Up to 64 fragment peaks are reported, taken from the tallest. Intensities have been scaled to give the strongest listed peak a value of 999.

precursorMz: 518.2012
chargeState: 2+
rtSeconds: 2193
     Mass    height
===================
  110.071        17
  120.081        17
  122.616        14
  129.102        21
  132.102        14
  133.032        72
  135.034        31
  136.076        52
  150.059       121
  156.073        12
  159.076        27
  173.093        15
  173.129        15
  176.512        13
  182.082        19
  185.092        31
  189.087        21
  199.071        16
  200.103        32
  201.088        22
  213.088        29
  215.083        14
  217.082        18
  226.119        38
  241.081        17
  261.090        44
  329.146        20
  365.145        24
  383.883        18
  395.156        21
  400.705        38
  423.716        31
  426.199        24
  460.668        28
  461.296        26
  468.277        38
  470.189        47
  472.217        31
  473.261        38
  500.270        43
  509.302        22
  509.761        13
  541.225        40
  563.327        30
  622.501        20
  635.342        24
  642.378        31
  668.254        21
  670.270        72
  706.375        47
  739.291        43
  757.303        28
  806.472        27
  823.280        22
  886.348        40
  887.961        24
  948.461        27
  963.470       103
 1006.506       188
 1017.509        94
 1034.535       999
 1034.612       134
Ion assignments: y1+ (150.06); b2+ (213.09); b4+ (470.19); b5+ (541.23); b6+ (670.27); b7+ (757.30); b8+ (886.35); y2-H2O+ (261.09); b7-H2O+ (739.29); a2+ (185.09)
Top candidate: DPQEAESEM (prob. 99%)
Formula: C40H62N10O20S
Precursor error: +1.5 ppm
Cleavages seen: 6 of 8
From protein: Rab-like protein 6 (RABL6, Q3YEC7)
Position in protein: 119-127
Protein's organism: Homo sapiens
Observed mass: 1034.388 Da
Order not fixed by the main ion series: D1-P2, Q3-E4

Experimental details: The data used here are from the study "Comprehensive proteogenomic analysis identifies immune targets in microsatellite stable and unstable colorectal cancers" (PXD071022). Sample source (organism): Homo sapiens. Sample conditions: material: primary tumor tissue (large intestine); clinical group: colorectal adenocarcinoma; extract: HLA class I peptides (W6/32 immunoprecipitation). No enzymatic digestion preceded the measurement of these peptides. Spectra were acquired on Orbitrap Ascend.